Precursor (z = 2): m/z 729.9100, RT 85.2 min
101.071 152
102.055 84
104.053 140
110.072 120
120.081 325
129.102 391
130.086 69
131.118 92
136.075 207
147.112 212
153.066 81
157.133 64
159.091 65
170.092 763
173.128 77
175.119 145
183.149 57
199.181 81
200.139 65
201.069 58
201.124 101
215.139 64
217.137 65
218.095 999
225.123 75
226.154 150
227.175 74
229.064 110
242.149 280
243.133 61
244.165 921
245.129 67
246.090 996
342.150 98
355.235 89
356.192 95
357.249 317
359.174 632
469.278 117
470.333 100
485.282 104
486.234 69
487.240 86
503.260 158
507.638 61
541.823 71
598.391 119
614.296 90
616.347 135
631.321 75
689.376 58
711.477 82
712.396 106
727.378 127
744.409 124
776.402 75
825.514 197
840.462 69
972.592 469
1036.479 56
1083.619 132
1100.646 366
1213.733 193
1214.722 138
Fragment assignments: y1 147.112, y2 244.165, y3 357.249, y4 470.333, y5 598.391, y6 711.477, y7 825.514, y8 972.592, y9 1100.646, y10 1213.733, b2 246.090, b3 359.174, y1-H2O 129.102, y1-NH3 130.086, y2-H2O 226.154, y9-NH3 1083.619, b2-NH3 229.064, b3-NH3 342.150, a2 218.095, int IL-CO 199.181, int ML-CO 217.137, int IL 227.175, int LQ 242.149, int ML 245.129, int LQI 355.235, int NLQ 356.192, int NLQI 469.278, int LQFN 503.260, imm Q 101.071, imm M 104.053, imm F 120.081
Putative IDs:
1. NMLQFNLQILPK (firm)
Mods: none
Calculated mass: 1457.8065 Da
Matched intensity: 69%
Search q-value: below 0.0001
From protein: Eukaryotic translation initiation factor 3 subunit D (EIF3D, O15371)
Organism: Homo sapiens
Residues the ladder does not order: N1-M2

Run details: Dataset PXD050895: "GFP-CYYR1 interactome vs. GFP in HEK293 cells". Sample organism: Homo sapiens. Experimental condition: strain: HEK293; material: cell lysate; extract: GFP-Trap affinity pull-down. enzyme=trypsin. Fragmentation was carried out by HCD, with Q Exactive HF-X as the instrument.